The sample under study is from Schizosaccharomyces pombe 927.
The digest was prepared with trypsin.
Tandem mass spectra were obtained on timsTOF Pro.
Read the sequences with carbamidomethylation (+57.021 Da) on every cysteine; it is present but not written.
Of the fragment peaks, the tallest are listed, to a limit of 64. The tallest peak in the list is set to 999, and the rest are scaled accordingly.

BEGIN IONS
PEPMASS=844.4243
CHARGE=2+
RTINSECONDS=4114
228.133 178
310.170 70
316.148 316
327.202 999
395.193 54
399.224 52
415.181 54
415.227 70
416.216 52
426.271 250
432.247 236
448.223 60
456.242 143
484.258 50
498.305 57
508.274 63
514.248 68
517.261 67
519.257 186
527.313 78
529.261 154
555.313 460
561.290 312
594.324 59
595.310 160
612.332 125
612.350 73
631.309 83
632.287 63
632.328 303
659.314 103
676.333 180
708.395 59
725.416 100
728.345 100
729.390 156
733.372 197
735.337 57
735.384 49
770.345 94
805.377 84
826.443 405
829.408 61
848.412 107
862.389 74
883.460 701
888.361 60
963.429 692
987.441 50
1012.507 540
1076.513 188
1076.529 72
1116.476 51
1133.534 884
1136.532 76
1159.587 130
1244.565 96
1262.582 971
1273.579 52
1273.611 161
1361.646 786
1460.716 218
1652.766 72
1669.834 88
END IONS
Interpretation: NLVVEGIDDTAEGEVK
Match probability: 0.99
PTMs: none
Monoisotopic mass: 1686.8312 Da
Precursor mass error: +1.7 ppm
Share of listed intensity explained: 59%
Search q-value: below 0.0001
Source protein: Protein isd11 (isd11, O60068)
Organism: Schizosaccharomyces pombe
Identified fragments: b3 at 327.202; y12 at 1262.582; y11 at 1133.534; y13 at 1361.646; y9 at 963.429; b5 at 555.313; y5 at 561.290; y6 at 632.328; b4 at 426.271; y4 at 432.247; y14 at 1460.716; y7 at 733.372; y10 at 1076.513; b2 at 228.133; b6-NH3 at 595.310; b6 at 612.332; y8 at 848.412; b7 at 725.416; y12-H2O at 1244.565; b6-H2O at 594.324; b7-NH3 at 708.395; EGID internal at 415.181; VEGI internal at 399.224
Likely interfering peptide: TVDVNFEGPPLSQER, 2+, precursor 844.42. Ions: b3 at 316.148; b5 at 529.261; b6 at 676.333; y6 at 729.390; b7 at 805.377; y7 at 826.443; y8 at 883.460; y9 at 1012.507; y11 at 1273.611